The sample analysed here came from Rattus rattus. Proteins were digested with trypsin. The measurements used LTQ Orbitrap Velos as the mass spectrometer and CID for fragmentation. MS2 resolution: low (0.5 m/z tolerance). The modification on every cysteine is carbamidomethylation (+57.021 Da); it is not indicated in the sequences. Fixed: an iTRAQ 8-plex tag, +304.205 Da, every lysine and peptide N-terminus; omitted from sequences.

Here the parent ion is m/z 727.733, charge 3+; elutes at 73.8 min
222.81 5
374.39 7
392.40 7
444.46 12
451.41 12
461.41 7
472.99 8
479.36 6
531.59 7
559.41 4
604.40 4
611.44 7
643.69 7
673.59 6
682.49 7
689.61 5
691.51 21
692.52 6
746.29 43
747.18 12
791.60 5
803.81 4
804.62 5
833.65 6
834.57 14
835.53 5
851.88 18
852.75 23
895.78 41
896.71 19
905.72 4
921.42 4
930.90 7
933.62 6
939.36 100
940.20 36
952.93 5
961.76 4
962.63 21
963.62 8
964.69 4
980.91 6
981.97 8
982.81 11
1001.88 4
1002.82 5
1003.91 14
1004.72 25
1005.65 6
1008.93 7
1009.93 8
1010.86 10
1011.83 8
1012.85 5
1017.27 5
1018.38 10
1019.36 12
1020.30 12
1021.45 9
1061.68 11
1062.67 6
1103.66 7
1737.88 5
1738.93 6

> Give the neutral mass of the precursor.
Computed: 2180.177 Da. Method: (m/z − 1.00728) × 3.

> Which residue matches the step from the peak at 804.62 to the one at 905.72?
Spacing 101.10 -> threonine (T), residue mass 101.05.

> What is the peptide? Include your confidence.
SSPDLTGVVAVYEDLRR [99%]

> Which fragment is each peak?
444.46: y3, 222.81: y3²⁺, 559.41: y4, 374.39: y9³⁺, 689.61: y12²⁺, 746.29: y13²⁺, 851.88: y15²⁺, 895.78: y16²⁺, 392.40: b1, 479.36: b2, 691.51: b4, 804.62: b5, 905.72: b6, 962.63: b7, 1061.68: b8, 531.59: b8²⁺, 1737.88: b14, 1003.91: b16²⁺, 834.57: y6-NH3, 933.62: y7-NH3, 1103.66: y9-NH3, 461.41: b2-H2O, 451.41: a2, 692.52: b4 M+1, 835.53: y6-NH3 M+1, 963.62: b7 M+1, 1062.67: b8 M+1, 1738.93: b14 M+1

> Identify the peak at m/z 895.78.
mz=895.78; ion=y16²⁺; description=the last 16 residues (SPDLTGVVAVYEDLRR), charge 2+

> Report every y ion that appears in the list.
y3, y4, y9, y12, y13, y15 and y16.